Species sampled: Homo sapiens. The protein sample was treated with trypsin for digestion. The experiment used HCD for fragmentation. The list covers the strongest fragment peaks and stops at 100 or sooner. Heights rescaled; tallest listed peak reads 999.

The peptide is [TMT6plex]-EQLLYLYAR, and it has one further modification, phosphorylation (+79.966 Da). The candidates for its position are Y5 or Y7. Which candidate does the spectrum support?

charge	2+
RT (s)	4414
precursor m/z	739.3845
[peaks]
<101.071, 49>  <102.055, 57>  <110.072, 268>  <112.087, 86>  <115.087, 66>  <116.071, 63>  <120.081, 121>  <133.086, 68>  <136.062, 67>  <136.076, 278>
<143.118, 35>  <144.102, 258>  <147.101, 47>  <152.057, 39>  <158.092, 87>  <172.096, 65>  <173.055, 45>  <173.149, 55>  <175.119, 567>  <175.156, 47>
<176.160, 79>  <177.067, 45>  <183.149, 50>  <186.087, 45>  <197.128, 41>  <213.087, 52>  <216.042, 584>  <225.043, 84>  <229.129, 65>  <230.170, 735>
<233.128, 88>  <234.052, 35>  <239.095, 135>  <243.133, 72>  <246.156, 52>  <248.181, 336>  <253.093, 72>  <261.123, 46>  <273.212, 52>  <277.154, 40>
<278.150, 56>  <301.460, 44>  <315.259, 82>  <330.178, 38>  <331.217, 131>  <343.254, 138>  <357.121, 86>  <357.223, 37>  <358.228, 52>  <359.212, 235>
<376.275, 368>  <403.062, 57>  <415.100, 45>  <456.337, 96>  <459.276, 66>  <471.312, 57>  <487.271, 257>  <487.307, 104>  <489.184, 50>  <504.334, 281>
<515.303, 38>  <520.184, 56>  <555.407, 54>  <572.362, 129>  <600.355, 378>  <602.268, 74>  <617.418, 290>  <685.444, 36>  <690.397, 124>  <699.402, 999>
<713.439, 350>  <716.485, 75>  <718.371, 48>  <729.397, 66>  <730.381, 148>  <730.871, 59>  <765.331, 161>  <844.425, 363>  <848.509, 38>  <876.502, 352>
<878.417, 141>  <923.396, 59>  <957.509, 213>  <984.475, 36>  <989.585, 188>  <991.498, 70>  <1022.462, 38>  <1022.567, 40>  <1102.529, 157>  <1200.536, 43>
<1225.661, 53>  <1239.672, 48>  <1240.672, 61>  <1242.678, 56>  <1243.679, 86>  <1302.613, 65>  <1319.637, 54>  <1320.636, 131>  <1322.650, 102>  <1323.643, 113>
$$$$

It is on Y7, making the peptide [TMT6plex]-EQLLYLY[Phospho]AR. It is Y7, and not Y5, that fits y4 at 602.268, b5 at 876.502 and b6 at 989.585.

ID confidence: confident
Ion assignments:
* 175.119 = y1
* 246.156 = y2
* 489.184 = y3
* 602.268 = y4
* 765.331 = y5
* 878.417 = y6
* 991.498 = y7
* 359.212 = b1
* 487.271 = b2
* 600.355 = b3
* 713.439 = b4
* 876.502 = b5
* 989.585 = b6
* 158.092 = y1-NH3
* 229.129 = y2-NH3
* 1102.529 = y8-NH3
* 331.217 = a1
* 459.276 = a2
* 572.362 = a3
* 685.444 = a4
* 848.509 = a5
* 690.397 = parent-H3PO4++
* 730.381 = parent-H2O++
* 730.871 = parent-NH3++
* 520.184 = int. YLY[Phospho]
* 101.071 = immonium Q
* 102.055 = immonium E
* 112.087 = immonium R-NH3
* 136.076 = immonium Y
* 216.042 = immonium Y(ph)
* 230.170 = tag ion